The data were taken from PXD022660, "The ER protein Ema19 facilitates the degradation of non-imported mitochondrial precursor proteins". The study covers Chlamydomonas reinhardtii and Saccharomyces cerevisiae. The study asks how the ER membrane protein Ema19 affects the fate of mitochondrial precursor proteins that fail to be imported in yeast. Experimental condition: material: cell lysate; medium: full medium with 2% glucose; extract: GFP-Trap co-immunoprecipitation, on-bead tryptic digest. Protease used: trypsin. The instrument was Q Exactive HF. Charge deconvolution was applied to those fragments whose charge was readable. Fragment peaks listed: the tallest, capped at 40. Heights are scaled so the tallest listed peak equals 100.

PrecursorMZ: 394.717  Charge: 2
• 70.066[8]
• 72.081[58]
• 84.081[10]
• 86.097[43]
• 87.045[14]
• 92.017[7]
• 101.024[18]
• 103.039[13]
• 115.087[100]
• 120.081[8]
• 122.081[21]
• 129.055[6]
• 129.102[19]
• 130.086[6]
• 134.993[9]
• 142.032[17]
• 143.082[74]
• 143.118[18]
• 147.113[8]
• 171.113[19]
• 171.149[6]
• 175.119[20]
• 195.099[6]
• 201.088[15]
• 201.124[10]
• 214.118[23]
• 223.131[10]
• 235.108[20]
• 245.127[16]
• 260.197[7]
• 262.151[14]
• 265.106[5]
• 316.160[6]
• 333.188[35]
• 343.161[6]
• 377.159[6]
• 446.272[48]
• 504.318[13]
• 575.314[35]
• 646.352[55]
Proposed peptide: [+43.0058]-VAELASR (90%)
Mods: carbamylation on the N-terminus; Calculated mass: 787.4188 Da; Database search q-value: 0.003; Neutral mass: 787.419 Da
Marked peaks: y1 175.119 | y2 262.151 | y3 333.188 | y4 446.272 | y5 575.314 | y6 646.352 | b1 143.082 | b2 214.118 | b3 343.161 | y2-NH3 245.127 | y3-NH3 316.160 | a1 115.087 | int AE 201.088 | Imm-V 72.081 | Imm-L/I 86.097